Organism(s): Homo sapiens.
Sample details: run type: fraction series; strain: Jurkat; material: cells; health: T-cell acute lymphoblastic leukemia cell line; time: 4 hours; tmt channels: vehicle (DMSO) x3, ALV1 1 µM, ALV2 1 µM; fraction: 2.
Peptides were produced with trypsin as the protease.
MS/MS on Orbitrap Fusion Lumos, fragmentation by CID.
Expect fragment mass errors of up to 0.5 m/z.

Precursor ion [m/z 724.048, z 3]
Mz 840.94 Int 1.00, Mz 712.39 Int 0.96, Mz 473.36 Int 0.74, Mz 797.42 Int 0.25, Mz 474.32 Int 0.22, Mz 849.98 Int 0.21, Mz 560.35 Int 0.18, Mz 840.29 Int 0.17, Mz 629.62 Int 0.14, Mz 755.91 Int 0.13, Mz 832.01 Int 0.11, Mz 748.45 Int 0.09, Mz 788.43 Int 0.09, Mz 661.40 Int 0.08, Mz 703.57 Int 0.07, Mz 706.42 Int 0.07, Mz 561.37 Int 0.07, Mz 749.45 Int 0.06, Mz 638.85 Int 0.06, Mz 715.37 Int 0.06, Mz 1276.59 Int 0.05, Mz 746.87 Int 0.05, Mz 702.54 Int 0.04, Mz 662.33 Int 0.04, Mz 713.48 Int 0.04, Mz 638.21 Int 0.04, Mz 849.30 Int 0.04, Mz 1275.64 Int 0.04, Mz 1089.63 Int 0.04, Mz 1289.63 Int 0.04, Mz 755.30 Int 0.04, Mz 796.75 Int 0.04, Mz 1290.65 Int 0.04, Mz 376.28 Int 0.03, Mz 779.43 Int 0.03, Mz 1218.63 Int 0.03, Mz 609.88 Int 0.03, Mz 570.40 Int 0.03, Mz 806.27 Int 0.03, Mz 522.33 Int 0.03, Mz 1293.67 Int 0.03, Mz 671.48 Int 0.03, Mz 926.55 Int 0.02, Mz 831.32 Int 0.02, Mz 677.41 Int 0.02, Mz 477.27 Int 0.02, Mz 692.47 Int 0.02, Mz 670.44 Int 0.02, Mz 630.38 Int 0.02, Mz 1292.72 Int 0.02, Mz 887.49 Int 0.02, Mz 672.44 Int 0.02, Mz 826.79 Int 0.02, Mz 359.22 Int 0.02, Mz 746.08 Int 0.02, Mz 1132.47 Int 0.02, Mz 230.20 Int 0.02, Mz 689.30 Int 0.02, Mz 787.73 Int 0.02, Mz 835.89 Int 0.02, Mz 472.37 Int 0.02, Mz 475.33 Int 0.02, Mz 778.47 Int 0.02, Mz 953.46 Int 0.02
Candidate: (+229.16)-GGLLTSEEDSGFSTSPK(+229.16) (confidence 99%)
PTMs: a TMT 6/10/11-plex tag on the N-terminus and a TMT 6/10/11-plex tag on K17
Chemical formula: C88[13C]8H154N20[15N]2O34
Bonds covered: 9 of 16
Taxon: Homo sapiens
Precursor neutral mass: 2169.122 Da
Order not shown by the fragments: G1-L4, S6-S10
Peaks accounted for: 473.36 y2; 474.32 y2 iso1; 560.35 y3; 840.29 b15-18(2+); 629.62 b11-18(2+); 748.45 y5; 661.40 y4; 561.37 y3 iso1; 662.33 y4 iso1; 1275.64 b11; 755.30 b13(2+); 376.28 y1; 1218.63 b10; 609.88 b10(2+); 570.40 b4; 671.48 b5